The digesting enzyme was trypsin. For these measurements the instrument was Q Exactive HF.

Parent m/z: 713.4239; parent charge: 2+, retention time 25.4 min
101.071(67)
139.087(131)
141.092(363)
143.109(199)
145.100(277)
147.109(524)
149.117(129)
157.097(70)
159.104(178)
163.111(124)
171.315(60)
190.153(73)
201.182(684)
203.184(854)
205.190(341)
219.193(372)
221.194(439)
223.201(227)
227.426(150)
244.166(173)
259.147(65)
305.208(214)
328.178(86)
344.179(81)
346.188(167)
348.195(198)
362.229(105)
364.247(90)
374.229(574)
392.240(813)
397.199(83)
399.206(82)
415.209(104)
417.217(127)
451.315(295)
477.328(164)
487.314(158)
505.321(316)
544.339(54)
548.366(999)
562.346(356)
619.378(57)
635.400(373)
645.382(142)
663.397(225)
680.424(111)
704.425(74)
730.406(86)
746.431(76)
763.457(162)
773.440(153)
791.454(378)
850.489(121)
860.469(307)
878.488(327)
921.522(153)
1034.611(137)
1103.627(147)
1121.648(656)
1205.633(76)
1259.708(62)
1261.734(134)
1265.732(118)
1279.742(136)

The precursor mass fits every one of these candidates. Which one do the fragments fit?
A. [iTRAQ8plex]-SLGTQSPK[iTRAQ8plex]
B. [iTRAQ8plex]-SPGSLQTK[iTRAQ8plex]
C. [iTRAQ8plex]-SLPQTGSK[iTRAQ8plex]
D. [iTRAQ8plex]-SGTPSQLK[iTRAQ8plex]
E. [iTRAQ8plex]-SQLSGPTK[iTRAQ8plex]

A, [iTRAQ8plex]-SLGTQSPK[iTRAQ8plex]. How many b and y ions does each candidate match? 12 for A, 5 for B, 5 for C, 3 for D and 3 for E.

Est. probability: 99%
Matched peaks:
mz,ion
548.366,y2
392.240,b1
791.454,b5
635.400,y3
562.346,b3
878.488,b6
505.321,b2
860.469,b6-H2O
451.315,y1
663.397,b4
305.208,cleaved tag
477.328,a2
763.457,y4
487.314,b2-H2O
773.440,b5-H2O
921.522,y6
645.382,b4-H2O
1034.611,y7
850.489,a6
364.247,a1
746.431,y4-NH3
704.425,precursor-H2O++
101.071,imm. Q
544.339,b3-H2O